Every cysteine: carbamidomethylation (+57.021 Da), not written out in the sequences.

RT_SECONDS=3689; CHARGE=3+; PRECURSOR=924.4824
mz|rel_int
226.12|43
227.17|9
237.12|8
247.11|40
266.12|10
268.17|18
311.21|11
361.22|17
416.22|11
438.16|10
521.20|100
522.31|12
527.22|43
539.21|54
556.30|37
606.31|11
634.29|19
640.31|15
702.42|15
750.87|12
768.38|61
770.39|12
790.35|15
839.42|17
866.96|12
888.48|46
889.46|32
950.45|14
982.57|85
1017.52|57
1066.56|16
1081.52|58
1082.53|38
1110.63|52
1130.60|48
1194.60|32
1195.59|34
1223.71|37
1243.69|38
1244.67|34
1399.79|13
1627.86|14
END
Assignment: LPGAWDPAAHQGGNGVLLEGELIDVSR, probability 0.90
PTMs: none
Formula: C122H191N35O39
Neutral mass: 2770.425 Da
Residues whose order the peaks leave open: L1-G3, A4-D6, P7-Q11, G12-N14, G15-V16, L22-D24, V25-R27
Peak assignments: 226.12 int PGA, 268.17 b3, 361.22 y3, 416.22 y7++, 527.22 int PGAWD, 640.31 b6, 702.42 y6, 888.48 y8, 1017.52 y9, 1066.56 y21++, 1130.60 y10, 1243.69 y11, 1399.79 y13, 1627.86 y16

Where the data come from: Species: Homo sapiens. Sample details: material: skin, inner arm (sun-protected); extract: cellular fraction (NaCl/CHAPS). The digesting enzyme was trypsin. Run on LTQ Orbitrap Velos.